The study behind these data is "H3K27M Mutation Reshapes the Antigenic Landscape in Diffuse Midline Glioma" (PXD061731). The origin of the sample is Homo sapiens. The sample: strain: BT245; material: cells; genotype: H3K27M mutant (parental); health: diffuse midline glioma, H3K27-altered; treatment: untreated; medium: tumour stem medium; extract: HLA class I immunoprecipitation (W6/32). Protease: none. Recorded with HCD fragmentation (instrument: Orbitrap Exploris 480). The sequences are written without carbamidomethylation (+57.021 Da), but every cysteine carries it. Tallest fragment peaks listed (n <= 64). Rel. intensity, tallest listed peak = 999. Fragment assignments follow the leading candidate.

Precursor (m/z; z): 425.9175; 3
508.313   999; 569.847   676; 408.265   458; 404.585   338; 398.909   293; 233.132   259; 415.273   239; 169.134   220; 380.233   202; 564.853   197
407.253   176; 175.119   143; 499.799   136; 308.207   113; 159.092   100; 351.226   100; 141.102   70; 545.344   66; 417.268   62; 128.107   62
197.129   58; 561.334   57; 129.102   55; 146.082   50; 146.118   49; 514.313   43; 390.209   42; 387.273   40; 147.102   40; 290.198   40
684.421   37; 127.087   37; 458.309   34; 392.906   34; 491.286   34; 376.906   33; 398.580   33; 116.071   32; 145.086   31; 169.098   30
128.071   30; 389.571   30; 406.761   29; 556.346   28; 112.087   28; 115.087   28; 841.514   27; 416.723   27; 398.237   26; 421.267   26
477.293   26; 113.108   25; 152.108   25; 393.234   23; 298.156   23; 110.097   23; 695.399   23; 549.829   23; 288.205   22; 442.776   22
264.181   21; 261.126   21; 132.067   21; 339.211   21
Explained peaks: 175.119 [y1+], 288.205 [y2+], 387.273 [y3+], 458.309 [y4+], 545.344 [y5+], 351.226 [y6++], 415.273 [y7++], 508.313 [y8++], 339.211 [y8+++], 564.853 [y9++], 376.906 [y9+++], 261.126 [b2+], 684.421 [y6-NH3+], 406.761 [y7-NH3++], 499.799 [y8-NH3++], 556.346 [y9-NH3++], 197.129 [b2-CH4SO+], 233.132 [a2+], 404.585 [precursor-CH4SO+++], 112.087 [imm. R-NH3], 159.092 [imm. W]
Putative IDs: {"M(+15.99)IWKRSAVLR": "confident"}
Molecular formula: C57H98N18O13S | Theoretical neutral mass: 1274.7281 Da | Precursor mass error: +2.0 ppm | Share of listed intensity explained: 46% | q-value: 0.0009 | Order not shown by the fragments: none